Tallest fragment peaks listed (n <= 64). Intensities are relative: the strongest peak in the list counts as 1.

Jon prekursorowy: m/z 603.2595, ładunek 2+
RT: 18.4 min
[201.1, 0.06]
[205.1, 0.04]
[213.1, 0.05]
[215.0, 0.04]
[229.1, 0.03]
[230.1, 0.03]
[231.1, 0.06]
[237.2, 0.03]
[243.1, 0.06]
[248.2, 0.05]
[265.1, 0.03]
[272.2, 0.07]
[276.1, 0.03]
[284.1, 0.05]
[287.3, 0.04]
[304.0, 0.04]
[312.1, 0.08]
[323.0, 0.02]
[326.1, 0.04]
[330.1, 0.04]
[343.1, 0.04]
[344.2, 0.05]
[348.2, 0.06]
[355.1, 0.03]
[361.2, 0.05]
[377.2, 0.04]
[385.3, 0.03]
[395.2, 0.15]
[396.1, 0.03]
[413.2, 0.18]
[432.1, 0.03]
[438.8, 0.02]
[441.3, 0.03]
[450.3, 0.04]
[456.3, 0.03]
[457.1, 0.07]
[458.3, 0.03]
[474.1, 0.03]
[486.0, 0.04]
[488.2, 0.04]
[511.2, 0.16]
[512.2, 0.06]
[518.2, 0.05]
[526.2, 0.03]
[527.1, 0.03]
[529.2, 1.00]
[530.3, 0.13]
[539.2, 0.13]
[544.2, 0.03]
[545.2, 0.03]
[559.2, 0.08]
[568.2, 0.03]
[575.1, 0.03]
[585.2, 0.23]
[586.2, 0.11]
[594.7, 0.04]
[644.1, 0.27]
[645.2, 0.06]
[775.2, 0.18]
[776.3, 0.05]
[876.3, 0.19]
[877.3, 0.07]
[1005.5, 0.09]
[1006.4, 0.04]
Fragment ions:
- 304.0: y2 +ER
- 432.1: y3 +Q
- 529.2: y4 +P
- 644.1: y5 +D
- 775.2: y6 +M
- 876.3: y7 +T
- 1005.5: y8 +E
- 539.2: y9++ +A
- 201.1: b2 +EA
- 330.1: b3 +E
- 511.2: y4-H2O
- 312.1: b3-H2O
- 413.2: b4-H2O
- 544.2: b5-H2O
- 530.3: y4 isotope
- 645.2: y5 isotope
- 776.3: y6 isotope
- 877.3: y7 isotope
- 1006.4: y8 isotope
Match: EAETMDPQER (prob. 0.99)
Calculated mass: 1204.5030 Da | Mass error: +1.2 ppm | Intensity explained: 57% | Bonds covered: 8 of 9 | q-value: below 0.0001 | Taxon: Bacillus subtilis | Stretches of unproven order: E9-R10

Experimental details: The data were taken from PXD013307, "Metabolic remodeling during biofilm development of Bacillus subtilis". The sample analysed here came from Bacillus subtilis subsp. subtilis NCIB 3610 = ATCC 6051 = DSM 10. Conditions of this sample: strain: NCIB 3610; material: pellicle biofilm cells; time: 32 h. The proteins were cleaved with trypsin. Fragmentation: HCD. Fragment masses are of low resolution, good to about 0.5 m/z.